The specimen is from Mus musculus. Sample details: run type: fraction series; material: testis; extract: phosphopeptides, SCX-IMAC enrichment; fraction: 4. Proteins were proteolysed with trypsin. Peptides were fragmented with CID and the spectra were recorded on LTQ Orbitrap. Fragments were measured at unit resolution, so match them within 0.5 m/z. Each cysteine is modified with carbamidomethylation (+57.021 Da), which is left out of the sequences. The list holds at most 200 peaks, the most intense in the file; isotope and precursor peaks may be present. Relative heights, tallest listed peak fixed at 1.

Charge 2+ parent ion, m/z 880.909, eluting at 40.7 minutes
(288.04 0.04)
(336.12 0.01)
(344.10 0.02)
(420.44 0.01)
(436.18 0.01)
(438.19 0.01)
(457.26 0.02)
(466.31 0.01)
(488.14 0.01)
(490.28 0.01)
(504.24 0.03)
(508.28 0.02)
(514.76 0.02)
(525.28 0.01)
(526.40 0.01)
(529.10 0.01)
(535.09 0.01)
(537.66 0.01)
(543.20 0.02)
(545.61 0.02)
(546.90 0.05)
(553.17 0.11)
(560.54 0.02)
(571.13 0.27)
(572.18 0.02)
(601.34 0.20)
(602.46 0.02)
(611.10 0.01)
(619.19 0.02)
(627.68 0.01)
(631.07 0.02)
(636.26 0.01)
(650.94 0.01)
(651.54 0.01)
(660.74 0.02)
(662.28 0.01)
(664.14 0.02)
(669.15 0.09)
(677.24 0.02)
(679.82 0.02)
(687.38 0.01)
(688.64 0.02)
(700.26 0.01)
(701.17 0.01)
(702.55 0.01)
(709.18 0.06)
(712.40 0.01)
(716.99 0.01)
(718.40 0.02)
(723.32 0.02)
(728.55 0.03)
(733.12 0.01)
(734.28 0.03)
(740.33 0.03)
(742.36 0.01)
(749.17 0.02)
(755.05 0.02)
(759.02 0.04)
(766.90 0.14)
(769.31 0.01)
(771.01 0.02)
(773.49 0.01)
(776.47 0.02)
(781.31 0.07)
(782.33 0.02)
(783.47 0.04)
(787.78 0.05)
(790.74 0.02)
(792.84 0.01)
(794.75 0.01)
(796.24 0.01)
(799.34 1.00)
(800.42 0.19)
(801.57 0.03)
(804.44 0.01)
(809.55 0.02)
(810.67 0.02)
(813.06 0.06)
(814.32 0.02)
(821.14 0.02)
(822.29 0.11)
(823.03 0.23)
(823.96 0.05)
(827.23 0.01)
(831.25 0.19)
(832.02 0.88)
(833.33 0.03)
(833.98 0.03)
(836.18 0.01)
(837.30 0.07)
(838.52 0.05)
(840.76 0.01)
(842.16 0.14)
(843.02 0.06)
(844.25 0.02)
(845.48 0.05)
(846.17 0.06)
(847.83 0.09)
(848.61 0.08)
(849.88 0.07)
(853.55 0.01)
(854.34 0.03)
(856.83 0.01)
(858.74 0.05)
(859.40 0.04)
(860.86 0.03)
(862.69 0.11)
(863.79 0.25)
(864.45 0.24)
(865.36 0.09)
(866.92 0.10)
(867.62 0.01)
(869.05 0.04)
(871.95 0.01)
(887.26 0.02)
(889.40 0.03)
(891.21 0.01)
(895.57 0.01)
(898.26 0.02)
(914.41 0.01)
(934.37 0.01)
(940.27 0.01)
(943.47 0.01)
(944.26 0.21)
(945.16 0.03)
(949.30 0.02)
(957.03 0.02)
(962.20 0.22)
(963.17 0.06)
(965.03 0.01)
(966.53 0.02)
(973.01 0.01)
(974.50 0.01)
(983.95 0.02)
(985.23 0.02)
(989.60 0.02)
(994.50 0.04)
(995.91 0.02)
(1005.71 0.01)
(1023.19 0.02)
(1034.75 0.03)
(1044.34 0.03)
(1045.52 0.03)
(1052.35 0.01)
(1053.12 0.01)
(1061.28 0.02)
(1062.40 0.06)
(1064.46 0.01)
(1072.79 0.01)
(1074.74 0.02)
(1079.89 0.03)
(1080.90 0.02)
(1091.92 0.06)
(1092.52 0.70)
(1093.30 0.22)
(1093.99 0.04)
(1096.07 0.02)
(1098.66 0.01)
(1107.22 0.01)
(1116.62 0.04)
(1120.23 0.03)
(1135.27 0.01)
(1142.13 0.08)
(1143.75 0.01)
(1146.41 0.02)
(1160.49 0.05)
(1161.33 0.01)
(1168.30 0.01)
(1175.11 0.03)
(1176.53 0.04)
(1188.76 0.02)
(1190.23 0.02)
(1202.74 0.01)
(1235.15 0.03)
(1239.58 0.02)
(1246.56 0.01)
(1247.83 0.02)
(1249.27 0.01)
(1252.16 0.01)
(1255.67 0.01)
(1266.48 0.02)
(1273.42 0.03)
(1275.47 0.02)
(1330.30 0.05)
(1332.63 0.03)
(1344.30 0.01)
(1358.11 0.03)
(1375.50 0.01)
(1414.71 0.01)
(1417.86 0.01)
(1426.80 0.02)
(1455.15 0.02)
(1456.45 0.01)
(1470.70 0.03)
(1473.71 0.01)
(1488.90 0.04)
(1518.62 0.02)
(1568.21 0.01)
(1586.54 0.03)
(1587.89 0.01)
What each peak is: {"288.04": "y2", "504.24": "y4", "601.34": "y5", "799.34": "y7", "1092.52": "y10", "1273.42": "y11", "766.90": "y14++", "831.25": "y15++", "344.10": "b3", "669.15": "b6", "962.20": "b9", "1160.49": "b11", "1586.54": "b15", "781.31": "y7-H2O", "822.29": "y15-H2O++", "571.13": "b6-H3PO4", "864.45": "b9-H3PO4", "944.26": "b9-H2O", "1062.40": "b11-H3PO4", "832.02": "parent-H3PO4++", "572.18": "b6-H3PO4 iso1", "602.46": "y5 iso1", "782.33": "y7-H2O iso1", "800.42": "y7 iso1", "865.36": "b9-H3PO4 iso1", "945.16": "b9-H2O iso1", "963.17": "b9 iso1", "1161.33": "b11 iso1"}
Call: VEDSGT[Phospho]PPVPTPSEIR
Conf.: 75%
Next best: VEDS[Phospho]GTPPVPTPSEIR (confidence 25%)
Same sequence; the site is what is uncertain.
Measured neutral mass: 1759.803 Da